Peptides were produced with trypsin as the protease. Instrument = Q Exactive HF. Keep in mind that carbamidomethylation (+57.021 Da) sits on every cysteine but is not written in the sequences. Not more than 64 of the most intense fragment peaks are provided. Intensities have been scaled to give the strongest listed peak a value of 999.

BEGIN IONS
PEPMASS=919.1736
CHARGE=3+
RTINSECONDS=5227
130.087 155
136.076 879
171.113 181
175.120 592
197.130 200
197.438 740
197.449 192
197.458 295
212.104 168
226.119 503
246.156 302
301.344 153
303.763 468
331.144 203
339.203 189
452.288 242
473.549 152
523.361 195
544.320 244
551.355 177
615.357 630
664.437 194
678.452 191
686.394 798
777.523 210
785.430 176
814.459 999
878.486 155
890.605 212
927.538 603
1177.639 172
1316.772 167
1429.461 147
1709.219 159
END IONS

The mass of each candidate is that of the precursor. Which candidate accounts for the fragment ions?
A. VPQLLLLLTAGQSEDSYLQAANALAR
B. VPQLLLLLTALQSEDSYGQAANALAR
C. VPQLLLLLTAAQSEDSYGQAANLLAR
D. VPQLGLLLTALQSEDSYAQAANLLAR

The answer is A.

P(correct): 99%
Peak assignments:
- 136.076: Imm-Y
- 175.120: y1
- 197.130: b2
- 226.119: int(PQ)
- 246.156: y2
- 339.203: int(PQL)
- 452.288: int(PQLL)
- 523.361: a5
- 544.320: y5
- 551.355: b5
- 615.357: y6
- 664.437: b6
- 678.452: int(PQLLLL)
- 686.394: y7
- 777.523: b7
- 814.459: y8
- 890.605: b8
- 927.538: y9
- 1177.639: y11